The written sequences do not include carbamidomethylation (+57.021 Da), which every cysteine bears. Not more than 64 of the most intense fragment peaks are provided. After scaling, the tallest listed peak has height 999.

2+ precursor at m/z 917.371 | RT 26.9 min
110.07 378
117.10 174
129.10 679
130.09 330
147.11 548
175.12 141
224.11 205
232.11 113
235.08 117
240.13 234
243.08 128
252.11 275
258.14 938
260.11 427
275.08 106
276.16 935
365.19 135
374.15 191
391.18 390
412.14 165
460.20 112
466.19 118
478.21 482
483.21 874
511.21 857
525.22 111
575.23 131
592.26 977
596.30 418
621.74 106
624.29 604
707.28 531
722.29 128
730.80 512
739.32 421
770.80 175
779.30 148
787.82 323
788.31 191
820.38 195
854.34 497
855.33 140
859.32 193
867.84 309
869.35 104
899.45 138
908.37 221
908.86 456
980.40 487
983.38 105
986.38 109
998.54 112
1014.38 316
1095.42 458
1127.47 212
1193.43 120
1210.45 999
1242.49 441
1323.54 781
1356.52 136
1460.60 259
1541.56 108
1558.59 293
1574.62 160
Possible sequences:
- VCNHLDDCLDNSDEK	99%
Modified residues: only the fixed ones
Formula: C71H112N22O31S2
Monoisotopic mass: 1832.7305 Da
Share of listed intensity explained: 90%
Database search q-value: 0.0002
Protein's organism: Equus caballus
Observed mass: 1832.727 Da
Order not fixed by the main ion series: none
Peak identities: imm(H) = 110.07 | y1-H2O = 129.10 | y1-NH3 = 130.09 | y1 = 147.11 | int(NH-CO) = 224.11 | a2 = 232.11 | int(NH) = 252.11 | y2-H2O = 258.14 | b2 = 260.11 | int(CN) = 275.08 | y2 = 276.16 | int(NHL) = 365.19 | b3 = 374.15 | y3 = 391.18 | int(CNH) = 412.14 | y4-H2O = 460.20 | y4 = 478.21 | a4 = 483.21 | b4 = 511.21 | int(CNHL) = 525.22 | y5-NH3 = 575.23 | y5 = 592.26 | a5 = 596.30 | b10++ = 621.74 | b5 = 624.29 | y6 = 707.28 | b12++ = 722.29 | y12++ = 730.80 | b6 = 739.32 | b13-H2O++ = 770.80 | y13++ = 787.82 | b7 = 854.34 | y14-NH3++ = 859.32 | y14++ = 867.84 | precursor-H2O++ = 908.37 | precursor-NH3++ = 908.86 | y8 = 980.40 | a8 = 986.38 | b8 = 1014.38 | y9 = 1095.42 | b9 = 1127.47 | y10-NH3 = 1193.43 | y10 = 1210.45 | b10 = 1242.49 | y11 = 1323.54 | b11 = 1356.52 | y12 = 1460.60 | b13-NH3 = 1541.56 | b13 = 1558.59 | y13 = 1574.62

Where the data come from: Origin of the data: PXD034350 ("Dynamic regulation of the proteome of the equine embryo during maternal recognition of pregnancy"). The sample material stems from Equus caballus. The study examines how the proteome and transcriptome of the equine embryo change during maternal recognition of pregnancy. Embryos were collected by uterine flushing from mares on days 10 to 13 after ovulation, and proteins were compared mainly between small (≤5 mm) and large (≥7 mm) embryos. The sample: material: embryo (conceptus). Enzyme: trypsin. Measured on Q Exactive HF (HCD).